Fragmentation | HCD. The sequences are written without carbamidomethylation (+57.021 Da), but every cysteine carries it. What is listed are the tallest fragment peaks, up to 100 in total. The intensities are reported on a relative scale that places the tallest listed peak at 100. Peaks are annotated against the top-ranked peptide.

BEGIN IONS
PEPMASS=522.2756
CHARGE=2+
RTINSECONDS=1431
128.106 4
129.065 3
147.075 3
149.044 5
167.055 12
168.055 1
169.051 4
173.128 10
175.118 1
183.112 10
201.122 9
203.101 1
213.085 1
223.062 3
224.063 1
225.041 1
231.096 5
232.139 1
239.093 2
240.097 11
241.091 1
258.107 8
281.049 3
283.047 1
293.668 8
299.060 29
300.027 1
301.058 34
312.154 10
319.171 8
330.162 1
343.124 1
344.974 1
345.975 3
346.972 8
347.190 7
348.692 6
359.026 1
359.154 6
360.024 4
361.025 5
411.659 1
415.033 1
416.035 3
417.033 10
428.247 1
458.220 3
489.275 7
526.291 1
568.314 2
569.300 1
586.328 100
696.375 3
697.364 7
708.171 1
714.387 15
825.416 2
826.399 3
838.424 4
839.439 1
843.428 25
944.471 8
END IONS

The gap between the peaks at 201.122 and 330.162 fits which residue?
The residue matching the gap of 129.040 is glutamate (E), residue mass 129.043.

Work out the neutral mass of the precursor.
1042.537 Da, from (m/z − 1.00728) × 2.

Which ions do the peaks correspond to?
y1+ +R 175.118
y2+ +G 232.139
y3+ +S 319.171
y5+ +GL 489.275
y6+ +P 586.328
y6++ 293.668
y7+ +Q 714.387
y8+ +E 843.428
y9+ +T 944.471
b2+ +VT 201.122
b3+ +E 330.162
b4+ +Q 458.220
y6-H2O+ 568.314
y6-NH3+ 569.300
y7-H2O+ 696.375
y7-NH3+ 697.364
y7-H2O++ 348.692
y8-H2O+ 825.416
y8-NH3+ 826.399
b2-H2O+ 183.112
b3-H2O+ 312.154
a2+ 173.128
internal-TE-CO 203.101
internal-TE-H2O 213.085
internal-TE 231.096
internal-EQ-H2O 240.097
internal-EQ 258.107
internal-TEQ 359.154

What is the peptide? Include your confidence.
VTEQPGLSGR
Est. probability: 0.99

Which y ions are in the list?
y1, y2, y3, y5, y6, y7, y8 and y9.

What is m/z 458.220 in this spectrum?
The m/z 458.220 peak is b4+, meaning the first 4 residues (VTEQ), charge 1+.